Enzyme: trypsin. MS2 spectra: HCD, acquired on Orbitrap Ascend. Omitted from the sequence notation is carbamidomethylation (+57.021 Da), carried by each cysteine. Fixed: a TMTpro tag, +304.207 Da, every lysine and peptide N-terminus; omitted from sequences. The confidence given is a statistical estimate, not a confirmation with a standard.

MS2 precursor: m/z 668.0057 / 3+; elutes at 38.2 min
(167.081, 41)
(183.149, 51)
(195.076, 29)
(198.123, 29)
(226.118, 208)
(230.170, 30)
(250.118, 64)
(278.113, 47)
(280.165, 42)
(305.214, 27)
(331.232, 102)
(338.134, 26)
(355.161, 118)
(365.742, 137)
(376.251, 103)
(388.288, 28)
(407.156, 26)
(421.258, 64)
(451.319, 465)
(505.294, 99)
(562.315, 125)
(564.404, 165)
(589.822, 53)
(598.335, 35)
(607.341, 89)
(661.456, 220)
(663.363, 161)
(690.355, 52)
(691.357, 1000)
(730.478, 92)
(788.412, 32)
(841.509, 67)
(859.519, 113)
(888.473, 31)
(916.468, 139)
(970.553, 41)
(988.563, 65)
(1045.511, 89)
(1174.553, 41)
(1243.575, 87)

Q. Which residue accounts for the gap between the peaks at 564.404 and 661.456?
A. Measured gap 97.052 versus residue mass 97.053: a match to proline (P).

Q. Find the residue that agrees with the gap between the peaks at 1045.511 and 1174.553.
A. The match is glutamate (E): gap 129.042, residue mass 129.043.

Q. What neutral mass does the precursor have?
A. It comes to 2000.995 Da, via (m/z − 1.00728) × 3.

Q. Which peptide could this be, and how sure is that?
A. AEGEPQEES(ph)PLK (99%)

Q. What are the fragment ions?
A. 198.123 [internal-PQ-CO] | 226.118 [internal-PQ] | 305.214 [tag ion] | 331.232 [y3++] | 355.161 [internal-EPQ] | 365.742 [y4-H3PO4++] | 376.251 [b1] | 451.319 [y1] | 505.294 [b2] | 562.315 [b3] | 564.404 [y2] | 607.341 [y8-H3PO4++] | 661.456 [y3] | 663.363 [a4] | 691.357 [b4] | 730.478 [y4-H3PO4] | 788.412 [b5] | 859.519 [y5-H3PO4] | 888.473 [a6] | 916.468 [b6] | 988.563 [y6-H3PO4] | 1045.511 [b7] | 1174.553 [b8] | 1243.575 [b9-H3PO4]

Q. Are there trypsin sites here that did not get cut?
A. No.

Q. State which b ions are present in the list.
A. b1, b2, b3, b4, b5, b6, b7 and b8.

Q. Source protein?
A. Bcl-2-associated transcription factor 1 (BCLAF1, Q9NYF8), residues 169 to 180.

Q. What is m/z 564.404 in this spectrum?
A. The peak at m/z 564.404 is assigned to y2, which represents the last 2 residues (LK), charge 1+.